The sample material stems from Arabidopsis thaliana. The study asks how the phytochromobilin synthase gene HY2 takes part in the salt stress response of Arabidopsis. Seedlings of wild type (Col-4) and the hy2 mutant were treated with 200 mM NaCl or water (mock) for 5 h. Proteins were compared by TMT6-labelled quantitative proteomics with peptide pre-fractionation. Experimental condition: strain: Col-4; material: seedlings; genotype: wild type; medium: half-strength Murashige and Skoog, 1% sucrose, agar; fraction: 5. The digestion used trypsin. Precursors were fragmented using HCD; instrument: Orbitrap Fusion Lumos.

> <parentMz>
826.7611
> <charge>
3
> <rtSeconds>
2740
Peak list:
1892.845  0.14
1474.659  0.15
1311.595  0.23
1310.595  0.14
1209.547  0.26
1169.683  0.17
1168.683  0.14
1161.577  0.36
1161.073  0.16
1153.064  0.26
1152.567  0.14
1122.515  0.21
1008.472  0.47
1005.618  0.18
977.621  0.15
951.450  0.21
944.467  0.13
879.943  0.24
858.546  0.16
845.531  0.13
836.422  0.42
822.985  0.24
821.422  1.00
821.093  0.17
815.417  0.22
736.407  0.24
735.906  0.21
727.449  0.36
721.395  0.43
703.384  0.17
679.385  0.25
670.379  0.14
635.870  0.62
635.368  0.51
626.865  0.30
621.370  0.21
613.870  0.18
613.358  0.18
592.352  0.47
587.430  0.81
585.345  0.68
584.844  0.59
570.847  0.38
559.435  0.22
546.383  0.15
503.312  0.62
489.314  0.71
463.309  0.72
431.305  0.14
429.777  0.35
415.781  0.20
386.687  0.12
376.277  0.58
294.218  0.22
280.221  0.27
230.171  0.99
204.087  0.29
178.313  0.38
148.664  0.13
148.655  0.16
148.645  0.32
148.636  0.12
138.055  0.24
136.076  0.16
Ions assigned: 136.076 immonium Y, 230.171 cleaved tag, 294.218 b1++, 376.277 y1, 429.777 b4++, 463.309 y2, 503.312 b5++, 559.435 a1, 584.844 b6++, 585.345 b6++ isotope, 587.430 b1, 592.352 y3, 635.368 b7++, 635.870 b7++ isotope, 703.384 y4-H2O, 721.395 y4, 735.906 b9++, 736.407 b9++ isotope, 821.093 parent-NH3+++, 836.422 y5, 858.546 b4, 951.450 y6, 977.621 a5, 1005.618 b5, 1008.472 y7, 1122.515 y8, 1168.683 b6, 1169.683 b6 isotope, 1209.547 y9, 1310.595 y10
Proposed peptides:
  (+229.16)-K(+229.16)PSSFYTSNGDDEESK(+229.16) (0.99)
Calculated mass: 2477.2530 Da
Mass error: +3.4 ppm
Intensity explained: 57%
Backbone bonds with an ion: 13 of 15
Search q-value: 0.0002
Neutral mass: 2477.261 Da
Order not shown by the fragments: P2-S4